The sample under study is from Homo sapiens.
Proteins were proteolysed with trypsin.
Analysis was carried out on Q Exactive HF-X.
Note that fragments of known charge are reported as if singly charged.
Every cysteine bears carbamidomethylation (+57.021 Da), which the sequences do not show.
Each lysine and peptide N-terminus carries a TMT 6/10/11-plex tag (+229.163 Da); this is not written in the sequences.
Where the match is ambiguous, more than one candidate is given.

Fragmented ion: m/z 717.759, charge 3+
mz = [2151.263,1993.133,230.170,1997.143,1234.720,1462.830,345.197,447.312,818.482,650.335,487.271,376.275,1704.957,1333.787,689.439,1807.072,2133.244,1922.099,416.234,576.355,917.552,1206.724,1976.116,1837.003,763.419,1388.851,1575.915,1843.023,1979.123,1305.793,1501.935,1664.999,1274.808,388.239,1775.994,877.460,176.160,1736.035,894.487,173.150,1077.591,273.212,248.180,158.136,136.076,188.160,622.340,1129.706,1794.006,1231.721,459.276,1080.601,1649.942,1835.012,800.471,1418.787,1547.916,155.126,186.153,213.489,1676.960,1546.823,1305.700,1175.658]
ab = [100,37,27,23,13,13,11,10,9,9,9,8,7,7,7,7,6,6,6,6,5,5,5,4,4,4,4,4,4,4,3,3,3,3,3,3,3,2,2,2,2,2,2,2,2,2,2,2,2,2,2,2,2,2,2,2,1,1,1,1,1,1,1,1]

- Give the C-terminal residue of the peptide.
  Lysine, i.e. K.

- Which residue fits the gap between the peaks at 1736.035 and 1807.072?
  The gap equals 71.037 and corresponds to alanine (A), which has a residue mass of 71.037.

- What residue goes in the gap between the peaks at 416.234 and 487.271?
  A gap of 71.037 fits alanine (A), residue mass 71.037.

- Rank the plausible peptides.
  {"DAAYLNKVELEAK": "99%"}

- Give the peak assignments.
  {"376.275": "y1", "447.312": "y2", "576.355": "y3", "689.439": "y4", "818.482": "y5", "917.552": "y6", "459.276": "y6^2", "1274.808": "y7", "1388.851": "y8", "1501.935": "y9", "1664.999": "y10", "1736.035": "y11", "1807.072": "y12", "345.197": "b1", "416.234": "b2", "487.271": "b3", "650.335": "b4", "763.419": "b5", "877.460": "b6", "1234.720": "b7", "1333.787": "b8", "1462.830": "b9", "1575.915": "b10", "1704.957": "b11", "1775.994": "b12", "800.471": "y5-H2O", "388.239": "a2", "622.340": "a4", "1206.724": "a7", "1305.793": "a8", "1547.916": "a10", "1676.960": "a11", "2151.263": "p", "136.076": "immonium Y", "230.170": "intact tag"}